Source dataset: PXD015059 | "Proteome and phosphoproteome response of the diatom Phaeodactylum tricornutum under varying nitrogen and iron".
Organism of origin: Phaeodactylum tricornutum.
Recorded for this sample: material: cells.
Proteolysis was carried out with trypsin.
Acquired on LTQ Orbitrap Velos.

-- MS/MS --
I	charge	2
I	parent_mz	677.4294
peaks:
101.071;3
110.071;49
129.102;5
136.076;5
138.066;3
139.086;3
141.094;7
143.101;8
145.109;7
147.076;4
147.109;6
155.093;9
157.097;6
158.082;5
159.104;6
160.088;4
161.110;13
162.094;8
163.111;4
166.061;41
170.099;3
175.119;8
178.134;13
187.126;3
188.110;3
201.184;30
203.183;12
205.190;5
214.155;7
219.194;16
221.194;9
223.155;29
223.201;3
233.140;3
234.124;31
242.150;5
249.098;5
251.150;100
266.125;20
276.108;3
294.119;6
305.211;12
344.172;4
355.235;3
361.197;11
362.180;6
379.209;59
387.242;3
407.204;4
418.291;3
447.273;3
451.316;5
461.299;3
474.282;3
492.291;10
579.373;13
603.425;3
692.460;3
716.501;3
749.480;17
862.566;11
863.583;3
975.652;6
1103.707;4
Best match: LHQLLGLK[+304.2054]Q
Confidence in the match: almost certain
Alternative assignments: nothing close
Mass error: -0.3 ppm | Cleavages seen: 7 of 8 | Protein: Glutaredoxin (GLRX1, B7GDY5) | Species: Phaeodactylum tricornutum | Precursor neutral mass: 1352.844 Da | Order not shown by the fragments: L1-H2
Assigned peaks: 147.076 y1+; 579.373 y2+; 692.460 y3+; 749.480 y4+; 862.566 y5+; 975.652 y6+; 1103.707 y7+; 251.150 b2+; 379.209 b3+; 492.291 b4+; 233.140 b2-H2O+; 361.197 b3-H2O+; 362.180 b3-NH3+; 474.282 b4-H2O+; 223.155 a2+; 214.155 int(QL-CO); 242.150 int(QL); 266.125 int(HQ); 355.235 int(QLL); 716.501 int(LGLK[+304.2054]); 101.071 Q immonium; 110.071 H immonium; 305.211 intact tag